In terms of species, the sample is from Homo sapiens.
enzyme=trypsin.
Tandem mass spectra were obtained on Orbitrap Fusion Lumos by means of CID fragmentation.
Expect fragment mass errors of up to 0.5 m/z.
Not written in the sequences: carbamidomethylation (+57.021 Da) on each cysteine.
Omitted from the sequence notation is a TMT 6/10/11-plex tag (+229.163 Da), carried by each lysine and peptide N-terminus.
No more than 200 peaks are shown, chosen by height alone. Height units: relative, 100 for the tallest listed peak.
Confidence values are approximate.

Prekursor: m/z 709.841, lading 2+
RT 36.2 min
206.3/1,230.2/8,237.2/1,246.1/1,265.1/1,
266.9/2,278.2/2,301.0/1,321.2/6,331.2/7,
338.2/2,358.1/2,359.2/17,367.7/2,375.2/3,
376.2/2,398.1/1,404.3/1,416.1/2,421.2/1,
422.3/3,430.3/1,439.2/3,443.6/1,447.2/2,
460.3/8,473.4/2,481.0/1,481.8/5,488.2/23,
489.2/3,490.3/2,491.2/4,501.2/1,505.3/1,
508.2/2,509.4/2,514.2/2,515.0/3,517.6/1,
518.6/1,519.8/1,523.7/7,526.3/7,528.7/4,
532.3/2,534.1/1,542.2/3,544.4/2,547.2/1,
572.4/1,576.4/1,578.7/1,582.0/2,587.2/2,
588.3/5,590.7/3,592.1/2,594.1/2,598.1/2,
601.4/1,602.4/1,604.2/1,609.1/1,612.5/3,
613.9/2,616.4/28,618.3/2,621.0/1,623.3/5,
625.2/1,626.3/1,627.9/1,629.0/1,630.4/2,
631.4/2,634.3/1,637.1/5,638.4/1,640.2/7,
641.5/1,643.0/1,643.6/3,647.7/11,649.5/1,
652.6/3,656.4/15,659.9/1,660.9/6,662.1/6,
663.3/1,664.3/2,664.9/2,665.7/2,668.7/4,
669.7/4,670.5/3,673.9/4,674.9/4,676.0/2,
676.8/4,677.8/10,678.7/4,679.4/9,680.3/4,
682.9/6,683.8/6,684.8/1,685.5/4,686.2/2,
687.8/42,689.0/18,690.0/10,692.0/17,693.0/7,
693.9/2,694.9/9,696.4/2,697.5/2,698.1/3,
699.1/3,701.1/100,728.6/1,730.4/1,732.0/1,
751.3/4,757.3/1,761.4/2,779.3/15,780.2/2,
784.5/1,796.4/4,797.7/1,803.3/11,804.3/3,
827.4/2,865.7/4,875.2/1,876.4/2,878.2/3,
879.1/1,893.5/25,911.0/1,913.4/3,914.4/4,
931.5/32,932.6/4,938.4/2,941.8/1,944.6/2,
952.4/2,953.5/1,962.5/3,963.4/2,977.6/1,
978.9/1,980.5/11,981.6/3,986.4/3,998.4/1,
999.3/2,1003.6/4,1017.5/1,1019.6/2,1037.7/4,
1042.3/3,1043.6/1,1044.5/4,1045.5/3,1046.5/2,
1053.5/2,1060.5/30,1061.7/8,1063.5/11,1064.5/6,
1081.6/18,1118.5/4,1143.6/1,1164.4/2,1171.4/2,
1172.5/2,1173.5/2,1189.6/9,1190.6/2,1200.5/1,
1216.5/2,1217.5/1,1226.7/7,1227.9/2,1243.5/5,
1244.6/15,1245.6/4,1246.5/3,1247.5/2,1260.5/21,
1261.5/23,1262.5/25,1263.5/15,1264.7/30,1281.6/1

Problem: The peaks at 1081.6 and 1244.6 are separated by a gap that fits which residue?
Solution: For a gap of 163.0, the match is tyrosine (Y), with residue mass 163.1.

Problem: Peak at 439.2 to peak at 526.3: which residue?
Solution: The residue mass of serine (S) is 87.0, which matches the gap of 87.1.

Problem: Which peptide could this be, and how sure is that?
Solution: EEQYNSTYR - confident

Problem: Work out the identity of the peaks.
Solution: a1 (331.2) | b1 (359.2) | y3 (439.2) | a2 (460.3) | b2 (488.2) | b2 M+1 (489.2) | y4 (526.3) | a3 (588.3) | b3 (616.4) | y5-NH3 (623.3) | parent-H2O++ (701.1) | b4-H2O (761.4) | b4 (779.3) | b4 M+1 (780.2) | y6 (803.3) | y6 M+1 (804.3) | b5 (893.5) | y7-H2O (913.4) | y7-NH3 (914.4) | y7 (931.5) | y7 M+1 (932.6) | b6-H2O (962.5) | b6 (980.5) | b6 M+1 (981.6) | a7 (1053.5) | y8 (1060.5) | b7-H2O (1063.5) | b7 (1081.6) | a8 (1216.5) | b8-H2O (1226.7) | b8-H2O M+1 (1227.9) | b8 (1244.6) | b8 M+1 (1245.6)

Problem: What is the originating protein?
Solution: Immunoglobulin gamma-1 heavy chain (P0DOX5), residues 295 to 303 (not unique: other genes encoding it, 1).

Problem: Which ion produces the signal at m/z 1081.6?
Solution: m/z 1081.6 is b7: the first 7 residues (EEQYNST), charge 1+.

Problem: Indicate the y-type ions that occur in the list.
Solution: y3, y4, y6, y7 and y8.

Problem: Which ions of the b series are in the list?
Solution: b1, b2, b3, b4, b5, b6, b7 and b8.